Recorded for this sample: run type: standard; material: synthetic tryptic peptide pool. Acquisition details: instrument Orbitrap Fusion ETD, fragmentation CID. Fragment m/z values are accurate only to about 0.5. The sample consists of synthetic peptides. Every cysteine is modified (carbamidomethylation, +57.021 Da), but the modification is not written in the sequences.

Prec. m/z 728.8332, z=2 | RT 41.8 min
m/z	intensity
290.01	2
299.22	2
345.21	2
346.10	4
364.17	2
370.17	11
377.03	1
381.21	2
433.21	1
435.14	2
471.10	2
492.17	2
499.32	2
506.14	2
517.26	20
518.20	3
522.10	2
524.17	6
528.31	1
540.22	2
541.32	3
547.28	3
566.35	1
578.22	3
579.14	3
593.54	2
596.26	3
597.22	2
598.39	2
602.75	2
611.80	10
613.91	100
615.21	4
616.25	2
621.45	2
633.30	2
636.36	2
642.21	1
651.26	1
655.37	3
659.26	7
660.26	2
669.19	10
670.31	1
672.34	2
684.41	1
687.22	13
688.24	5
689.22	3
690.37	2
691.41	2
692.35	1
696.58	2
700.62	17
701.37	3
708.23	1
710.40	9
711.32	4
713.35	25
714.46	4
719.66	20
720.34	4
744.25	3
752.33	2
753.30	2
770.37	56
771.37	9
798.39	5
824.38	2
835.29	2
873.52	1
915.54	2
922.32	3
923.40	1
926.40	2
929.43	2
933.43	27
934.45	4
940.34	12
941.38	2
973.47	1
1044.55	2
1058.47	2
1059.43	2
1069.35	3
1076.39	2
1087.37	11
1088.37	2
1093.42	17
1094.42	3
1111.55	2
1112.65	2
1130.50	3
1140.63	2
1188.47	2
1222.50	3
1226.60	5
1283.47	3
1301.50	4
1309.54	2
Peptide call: FSECYGPVFTIH
Certainty: firm
Modifications: only the fixed ones; Molecular formula: C68H93N15O19S; Calculated mass: 1455.6493 Da; Error: +1.8 ppm; Cleavages seen: 10 of 11; Precursor neutral mass: 1455.652 Da; Order not shown by the fragments: T10-I11
Annotation: b3-H2O+ = 346.10, y3+ = 370.17, b4-H2O+ = 506.14, y4+ = 517.26, y4+ iso1 = 518.20, b4+ = 524.17, y9++ = 547.28, y10++ = 611.80, y5+ = 616.25, y11++ = 655.37, a5+ = 659.26, b5-H2O+ = 669.19, b5-H2O+ iso1 = 670.31, b5+ = 687.22, b5+ iso1 = 688.24, y6+ = 713.35, y6+ iso1 = 714.46, p-H2O++ = 719.66, b6+ = 744.25, y7-H2O+ = 752.33, y7+ = 770.37, y7+ iso1 = 771.37, b8-H2O+ = 922.32, b8-H2O+ iso1 = 923.40, y8+ = 933.43, y8+ iso1 = 934.45, b8+ = 940.34, b8+ iso1 = 941.38, a9+ = 1059.43, b9-H2O+ = 1069.35, b9+ = 1087.37, b9+ iso1 = 1088.37, y9+ = 1093.42, y9+ iso1 = 1094.42, y10+ = 1222.50, b11-H2O+ = 1283.47, b11+ = 1301.50